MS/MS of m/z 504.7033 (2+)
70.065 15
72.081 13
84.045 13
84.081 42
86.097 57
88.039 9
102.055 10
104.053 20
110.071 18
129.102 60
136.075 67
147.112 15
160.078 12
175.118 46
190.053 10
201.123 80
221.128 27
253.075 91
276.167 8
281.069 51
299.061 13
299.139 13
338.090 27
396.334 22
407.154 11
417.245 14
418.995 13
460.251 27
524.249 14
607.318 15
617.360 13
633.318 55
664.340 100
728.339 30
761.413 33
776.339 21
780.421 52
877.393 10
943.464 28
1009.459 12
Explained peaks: 175.12 y1, 276.17 y2, 524.25 y4, 728.34 y6, 281.07 b2, 338.09 b3, 460.25 y4-CH4SO, 607.32 y5-CH4SO, 664.34 y6-CH4SO, 253.08 a2, 104.05 immonium M, 110.07 immonium H
Possible sequences:
#1 C[Pyro-carbamidomethyl]HGFTM[Oxidation]TR (0.70)

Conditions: The sample analysed here came from Schistosoma mansoni. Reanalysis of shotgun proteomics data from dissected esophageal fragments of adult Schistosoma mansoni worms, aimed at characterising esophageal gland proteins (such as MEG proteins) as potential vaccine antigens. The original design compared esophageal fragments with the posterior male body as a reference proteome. The sample: material: esophageal fragment of adult worm; time: adult, 45 days after mouse infection. The enzyme used for digestion was trypsin. Spectra from Q Exactive HF.